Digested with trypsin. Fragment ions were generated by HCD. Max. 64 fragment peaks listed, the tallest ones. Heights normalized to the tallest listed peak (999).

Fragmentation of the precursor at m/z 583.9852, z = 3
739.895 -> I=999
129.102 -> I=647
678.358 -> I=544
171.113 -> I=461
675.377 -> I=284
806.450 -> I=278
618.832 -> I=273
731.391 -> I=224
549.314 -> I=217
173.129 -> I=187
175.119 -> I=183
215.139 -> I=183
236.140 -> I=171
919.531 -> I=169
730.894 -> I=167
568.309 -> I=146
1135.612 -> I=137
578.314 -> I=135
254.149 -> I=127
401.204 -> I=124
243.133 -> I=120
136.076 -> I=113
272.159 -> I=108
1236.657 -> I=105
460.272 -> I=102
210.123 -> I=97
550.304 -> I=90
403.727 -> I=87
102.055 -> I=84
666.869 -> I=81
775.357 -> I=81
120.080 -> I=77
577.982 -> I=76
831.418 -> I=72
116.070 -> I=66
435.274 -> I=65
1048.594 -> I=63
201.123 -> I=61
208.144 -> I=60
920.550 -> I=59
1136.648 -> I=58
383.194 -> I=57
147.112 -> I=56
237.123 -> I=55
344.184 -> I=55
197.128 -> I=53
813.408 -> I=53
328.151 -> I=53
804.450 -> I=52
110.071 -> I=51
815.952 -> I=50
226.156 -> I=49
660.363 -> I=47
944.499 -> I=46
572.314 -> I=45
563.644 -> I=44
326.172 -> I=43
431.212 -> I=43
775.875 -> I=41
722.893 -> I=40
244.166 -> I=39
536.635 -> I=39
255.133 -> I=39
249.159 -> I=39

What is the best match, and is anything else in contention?
  [Acetyl]-TKELTSELKENFIR, very high

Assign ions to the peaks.
- 175.119: y1
- 435.274: y3
- 549.314: y4
- 678.358: y5
- 806.450: y6
- 403.727: y6 2+
- 919.531: y7
- 460.272: y7 2+
- 1135.612: y9
- 568.309: y9 2+
- 1236.657: y10
- 618.832: y10 2+
- 675.377: y11 2+
- 739.895: y12 2+
- 272.159: b2
- 401.204: b3
- 831.418: b7
- 944.499: b8
- 666.869: y11-NH3 2+
- 730.894: y12-H2O 2+
- 731.391: y12-NH3 2+
- 254.149: b2-H2O
- 255.133: b2-NH3
- 383.194: b3-H2O
- 813.408: b7-H2O
- 116.070: a1
- 244.166: a2
- 577.982: p-H2O 3+
- 578.314: p-NH3 3+
- 197.128: internal LT-H2O
- 215.139: internal LT
- 243.133: internal EL
- 326.172: internal ELT-H2O
- 344.184: internal ELT
- 431.212: internal ELTS
- 102.055: immonium E
- 120.080: immonium F